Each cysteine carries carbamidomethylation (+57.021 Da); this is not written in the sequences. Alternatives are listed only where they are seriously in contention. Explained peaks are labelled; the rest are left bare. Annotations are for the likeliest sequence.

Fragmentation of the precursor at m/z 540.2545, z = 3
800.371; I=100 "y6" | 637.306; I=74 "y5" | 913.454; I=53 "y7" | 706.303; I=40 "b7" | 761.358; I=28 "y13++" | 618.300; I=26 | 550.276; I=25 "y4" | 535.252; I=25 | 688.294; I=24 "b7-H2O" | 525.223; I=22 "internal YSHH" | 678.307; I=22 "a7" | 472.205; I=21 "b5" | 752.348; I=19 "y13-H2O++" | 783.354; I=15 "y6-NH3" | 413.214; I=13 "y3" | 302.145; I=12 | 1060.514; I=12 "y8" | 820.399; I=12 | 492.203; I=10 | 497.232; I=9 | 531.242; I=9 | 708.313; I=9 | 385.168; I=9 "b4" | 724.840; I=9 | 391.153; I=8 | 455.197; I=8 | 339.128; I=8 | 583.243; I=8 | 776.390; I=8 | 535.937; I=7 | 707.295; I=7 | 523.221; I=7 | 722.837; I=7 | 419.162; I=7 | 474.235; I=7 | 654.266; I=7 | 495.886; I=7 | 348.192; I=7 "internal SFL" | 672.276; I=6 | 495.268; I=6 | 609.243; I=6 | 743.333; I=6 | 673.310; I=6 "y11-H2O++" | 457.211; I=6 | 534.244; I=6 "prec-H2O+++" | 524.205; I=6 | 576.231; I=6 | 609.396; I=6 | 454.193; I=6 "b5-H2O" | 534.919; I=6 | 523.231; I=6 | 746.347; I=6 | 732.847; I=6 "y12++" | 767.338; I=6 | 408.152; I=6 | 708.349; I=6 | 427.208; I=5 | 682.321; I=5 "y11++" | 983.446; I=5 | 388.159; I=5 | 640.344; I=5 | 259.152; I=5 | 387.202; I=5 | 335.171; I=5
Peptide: PGTESSFLYSHHEK
ID confidence: 0.99
Calculated monoisotopic mass: 1617.7423 Da
Precursor error: -0.4 ppm
Explained intensity: 60%
Cleavages seen: 11 of 13
Measured neutral mass: 1617.742 Da

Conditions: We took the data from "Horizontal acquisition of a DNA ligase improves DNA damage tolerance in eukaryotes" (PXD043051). Sample source (organism): Adineta vaga. Experimental condition: material: whole animal soluble protein extract. Proteins were cut into peptides with trypsin. Measurements were performed with timsTOF Pro as the instrument.